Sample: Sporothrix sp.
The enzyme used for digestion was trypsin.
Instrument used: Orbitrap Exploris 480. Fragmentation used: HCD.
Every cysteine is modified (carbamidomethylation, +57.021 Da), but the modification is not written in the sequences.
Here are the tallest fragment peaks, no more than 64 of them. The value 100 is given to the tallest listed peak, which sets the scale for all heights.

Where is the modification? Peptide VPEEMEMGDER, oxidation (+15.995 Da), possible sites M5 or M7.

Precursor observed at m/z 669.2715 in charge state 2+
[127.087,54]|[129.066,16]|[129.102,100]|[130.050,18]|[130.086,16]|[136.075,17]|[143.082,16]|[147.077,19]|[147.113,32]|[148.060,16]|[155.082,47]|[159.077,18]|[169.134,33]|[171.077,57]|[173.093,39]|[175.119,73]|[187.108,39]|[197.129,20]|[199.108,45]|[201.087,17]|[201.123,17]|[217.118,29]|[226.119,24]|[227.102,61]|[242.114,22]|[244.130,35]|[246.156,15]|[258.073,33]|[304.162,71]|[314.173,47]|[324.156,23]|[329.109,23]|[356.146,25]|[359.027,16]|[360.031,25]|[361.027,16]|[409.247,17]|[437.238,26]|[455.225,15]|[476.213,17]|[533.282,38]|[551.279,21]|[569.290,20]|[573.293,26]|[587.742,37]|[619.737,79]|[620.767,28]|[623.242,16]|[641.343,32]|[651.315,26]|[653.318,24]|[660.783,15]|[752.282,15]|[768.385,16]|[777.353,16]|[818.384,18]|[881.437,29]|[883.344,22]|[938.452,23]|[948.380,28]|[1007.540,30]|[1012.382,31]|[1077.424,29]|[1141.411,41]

The assignment to M7 agrees with y5 at 623.242 and y6 at 752.282, while the assignment to M5 does not. The modification is located at M7, i.e. VPEEMEM[+15.9949]GDER.

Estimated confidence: confident, 98%
Labelled peaks:
| m/z | ion |
|---|---|
| 619.737 | y10²⁺ |
| 175.119 | y1 |
| 304.162 | y2 |
| 1141.411 | y9 |
| 587.742 | y10-CH4SO²⁺ |
| 169.134 | a2 |
| 1012.382 | y8 |
| 1077.424 | y9-CH4SO |
| 948.380 | y8-CH4SO |
| 356.146 | internal-PEE |
| 883.344 | y7 |
| 197.129 | b2 |
| 476.213 | y4 |
| 623.242 | y5 |
| 752.282 | y6 |